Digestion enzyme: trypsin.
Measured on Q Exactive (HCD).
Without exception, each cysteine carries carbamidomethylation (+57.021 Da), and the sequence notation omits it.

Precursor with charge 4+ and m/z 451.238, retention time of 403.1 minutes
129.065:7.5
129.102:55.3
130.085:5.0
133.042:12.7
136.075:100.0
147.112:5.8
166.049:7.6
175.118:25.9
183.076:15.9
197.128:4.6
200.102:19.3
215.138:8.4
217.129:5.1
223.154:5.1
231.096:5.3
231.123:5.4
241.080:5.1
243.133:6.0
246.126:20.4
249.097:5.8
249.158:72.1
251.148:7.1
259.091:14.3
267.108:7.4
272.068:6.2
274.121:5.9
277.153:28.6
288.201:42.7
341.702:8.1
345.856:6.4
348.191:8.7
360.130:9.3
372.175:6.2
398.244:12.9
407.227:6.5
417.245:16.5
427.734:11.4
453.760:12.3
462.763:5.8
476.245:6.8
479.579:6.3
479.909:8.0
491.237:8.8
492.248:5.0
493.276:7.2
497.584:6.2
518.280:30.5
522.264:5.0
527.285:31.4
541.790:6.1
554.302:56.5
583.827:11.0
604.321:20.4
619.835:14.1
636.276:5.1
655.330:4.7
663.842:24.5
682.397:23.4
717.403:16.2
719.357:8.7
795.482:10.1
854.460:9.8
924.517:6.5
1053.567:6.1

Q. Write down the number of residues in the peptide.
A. Number of residues: 14.

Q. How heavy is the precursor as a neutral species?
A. It comes to 1800.923 Da, via (m/z − 1.00728) × 4.

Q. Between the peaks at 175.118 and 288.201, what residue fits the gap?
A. gap=113.083; residue=leucine or isoleucine (L/I); residue mass=113.084

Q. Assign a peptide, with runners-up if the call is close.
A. YIAQCIEEIKHELR - near certain, 99%

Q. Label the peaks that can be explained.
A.
133.042 imm C(cam)
136.075 imm Y
175.118 y1
200.102 internal AQ
215.138 internal IE-CO
231.096 internal EE-CO
241.080 internal EE-H2O
243.133 internal IE
246.126 internal CI-CO
249.097 internal HE-H2O
249.158 a2
259.091 internal EE
267.108 internal HE
274.121 internal CI
277.153 b2
288.201 y2
341.702 y5++
348.191 b3
360.130 internal AQC
372.175 internal IEE
398.244 y6++
417.245 y3
453.760 y7-H2O++
462.763 y7++
476.245 b4
518.280 y8-H2O++
527.285 y8++
554.302 y4
583.827 y9++
636.276 b5
655.330 y10-NH3++
663.842 y10++
682.397 y5
719.357 y11-NH3++
795.482 y6
924.517 y7
1053.567 y8

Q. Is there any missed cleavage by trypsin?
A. 1; cleavage was missed after K10.

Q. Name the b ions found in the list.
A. b2, b3, b4 and b5.

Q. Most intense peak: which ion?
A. It is imm Y at m/z 136.075: the immonium ion of tyrosine.